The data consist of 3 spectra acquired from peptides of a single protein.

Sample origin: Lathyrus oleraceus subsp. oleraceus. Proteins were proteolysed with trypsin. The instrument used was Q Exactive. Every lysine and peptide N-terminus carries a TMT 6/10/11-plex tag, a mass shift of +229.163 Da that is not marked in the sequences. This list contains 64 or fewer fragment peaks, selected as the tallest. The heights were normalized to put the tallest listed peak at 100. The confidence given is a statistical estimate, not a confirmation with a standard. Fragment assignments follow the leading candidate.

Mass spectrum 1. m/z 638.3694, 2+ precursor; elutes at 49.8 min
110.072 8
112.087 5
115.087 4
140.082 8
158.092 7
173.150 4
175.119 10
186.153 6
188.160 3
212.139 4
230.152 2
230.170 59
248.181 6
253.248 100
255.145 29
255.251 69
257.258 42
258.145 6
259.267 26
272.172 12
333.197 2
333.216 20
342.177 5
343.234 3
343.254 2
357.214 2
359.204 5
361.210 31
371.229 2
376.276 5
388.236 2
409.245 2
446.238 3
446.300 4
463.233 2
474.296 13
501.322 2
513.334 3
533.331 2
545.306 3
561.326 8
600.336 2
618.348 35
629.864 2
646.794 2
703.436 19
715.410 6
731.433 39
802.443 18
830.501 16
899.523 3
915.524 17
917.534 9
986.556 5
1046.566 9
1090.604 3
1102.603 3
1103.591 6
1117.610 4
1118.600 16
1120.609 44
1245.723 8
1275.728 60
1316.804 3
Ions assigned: 112.087 imm(R-NH3) | 158.092 y1-NH3 | 175.119 y1 | 230.170 whole tag | 255.145 y2-NH3 | 258.145 int. ISG | 272.172 y2 | 333.216 a1 | 342.177 y3-NH3 | 357.214 int. SGLV | 359.204 y3 | 361.210 b1 | 371.229 int. ISGL | 446.238 y4 | 446.300 a2 | 474.296 b2 | 533.331 a3 | 545.306 y5 | 561.326 b3 | 600.336 b4-H2O | 618.348 b4 | 703.436 a5 | 715.410 y7 | 731.433 b5 | 802.443 y8 | 830.501 b6 | 899.523 b7-H2O | 915.524 y9 | 917.534 b7 | 986.556 b8-H2O | 1275.728 parent
Best match: MISGLVSSPR, probability 0.99

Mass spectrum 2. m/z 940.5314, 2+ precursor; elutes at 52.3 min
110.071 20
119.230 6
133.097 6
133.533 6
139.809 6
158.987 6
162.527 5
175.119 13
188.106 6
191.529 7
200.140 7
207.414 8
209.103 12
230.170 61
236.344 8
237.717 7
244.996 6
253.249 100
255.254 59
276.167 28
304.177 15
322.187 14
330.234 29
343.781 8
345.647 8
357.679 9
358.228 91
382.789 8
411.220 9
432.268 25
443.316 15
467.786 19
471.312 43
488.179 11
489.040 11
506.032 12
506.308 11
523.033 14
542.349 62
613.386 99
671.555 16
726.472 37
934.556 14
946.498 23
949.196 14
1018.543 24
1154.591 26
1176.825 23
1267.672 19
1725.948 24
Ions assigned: 110.071 imm(H) | 175.119 y1 | 209.103 int. HA | 230.170 whole tag | 276.167 y2 | 322.187 int. ALH | 330.234 a1 | 358.228 b1 | 443.316 a2 | 471.312 b2 | 542.349 b3 | 613.386 b4 | 726.472 b5 | 946.498 y9 | 1154.591 y11 | 1267.672 y12
Best match: QLAALHALGNISGETR, probability 0.99

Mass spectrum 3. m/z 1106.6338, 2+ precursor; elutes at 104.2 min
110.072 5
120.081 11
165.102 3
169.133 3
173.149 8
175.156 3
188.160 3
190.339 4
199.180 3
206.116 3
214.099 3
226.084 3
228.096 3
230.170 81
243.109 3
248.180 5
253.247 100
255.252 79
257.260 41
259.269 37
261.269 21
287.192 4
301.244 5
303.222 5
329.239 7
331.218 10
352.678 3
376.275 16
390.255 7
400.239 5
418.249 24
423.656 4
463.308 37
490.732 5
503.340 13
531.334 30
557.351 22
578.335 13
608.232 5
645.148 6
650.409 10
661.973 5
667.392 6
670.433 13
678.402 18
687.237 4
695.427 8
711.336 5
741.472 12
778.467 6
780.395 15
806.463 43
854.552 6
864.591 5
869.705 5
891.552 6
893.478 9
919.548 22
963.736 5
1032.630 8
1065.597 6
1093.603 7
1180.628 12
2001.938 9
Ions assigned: 120.081 imm(F) | 230.170 whole tag | 303.222 a1 | 331.218 b1 | 376.275 y1 | 390.255 a2 | 400.239 b2-H2O | 418.249 b2 | 463.308 y2 | 503.340 a3 | 531.334 b3 | 578.335 y3 | 650.409 a4 | 678.402 b4 | 778.467 a5 | 780.395 y5 | 806.463 b5 | 891.552 a6 | 893.478 y6 | 919.548 b6 | 1032.630 b7 | 1093.603 y8 | 1180.628 y9
Best match: TSLFQLLSSIISDDSK, probability 0.99

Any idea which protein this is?
ARM repeat superfamily protein (KIW84_075582, A0A9D4VX26, Pisum sativum).

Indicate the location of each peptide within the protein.
TSLFQLLSSIISDDSK (246-261), QLAALHALGNISGETR (360-375), MISGLVSSPR (427-436).

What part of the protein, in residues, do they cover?
They cover 42 of 527 residues (8%).